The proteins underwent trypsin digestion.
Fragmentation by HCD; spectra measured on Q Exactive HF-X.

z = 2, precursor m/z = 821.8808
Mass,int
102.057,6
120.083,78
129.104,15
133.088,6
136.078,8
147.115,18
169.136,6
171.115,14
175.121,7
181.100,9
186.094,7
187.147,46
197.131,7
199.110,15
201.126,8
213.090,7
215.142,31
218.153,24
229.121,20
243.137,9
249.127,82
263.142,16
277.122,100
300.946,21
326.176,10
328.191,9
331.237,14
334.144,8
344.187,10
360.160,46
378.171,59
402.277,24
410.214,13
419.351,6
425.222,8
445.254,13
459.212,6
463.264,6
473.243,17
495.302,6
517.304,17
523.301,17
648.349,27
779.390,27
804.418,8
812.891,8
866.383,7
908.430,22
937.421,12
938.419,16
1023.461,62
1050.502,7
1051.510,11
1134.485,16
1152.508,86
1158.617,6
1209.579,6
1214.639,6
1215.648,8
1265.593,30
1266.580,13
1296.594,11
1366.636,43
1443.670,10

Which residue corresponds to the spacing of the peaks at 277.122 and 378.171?
The residue matching the gap of 101.049 is threonine (T), residue mass 101.048.

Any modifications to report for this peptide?
No modification to report.

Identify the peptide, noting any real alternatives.
FETLEDEMMDALAK (near certain, 99%)

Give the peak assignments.
m/z 277.122: b2
m/z 1152.508: y10
m/z 249.127: a2
m/z 120.083: F immonium
m/z 1023.461: y9
m/z 378.171: b3
m/z 360.160: b3-H2O
m/z 187.147: internal TL-CO
m/z 1366.636: y12
m/z 215.142: internal TL
m/z 1265.593: y11
m/z 779.390: y7
m/z 648.349: y6
m/z 218.153: y2
m/z 402.277: y4
m/z 908.430: y8
m/z 147.115: y1
m/z 473.243: b4-H2O
m/z 517.304: y5
m/z 129.104: y1-H2O
m/z 331.237: y3
m/z 326.176: internal ETL-H2O
m/z 344.187: internal ETL
m/z 243.137: internal LE
m/z 201.126: y2-NH3
m/z 197.131: internal TL-H2O
m/z 102.057: E immonium
m/z 459.212: internal TLED

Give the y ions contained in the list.
y1, y2, y3, y4, y5, y6, y7, y8, y9, y10, y11 and y12.

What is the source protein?
Lipoprotein (MX635_03480, A0AAW8R7N3, Carnobacterium divergens), residues 51 to 64; the same sequence is also encoded elsewhere (other genes: 1).

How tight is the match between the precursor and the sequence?
Computed m/z 821.8706, giving +12.4 ppm error.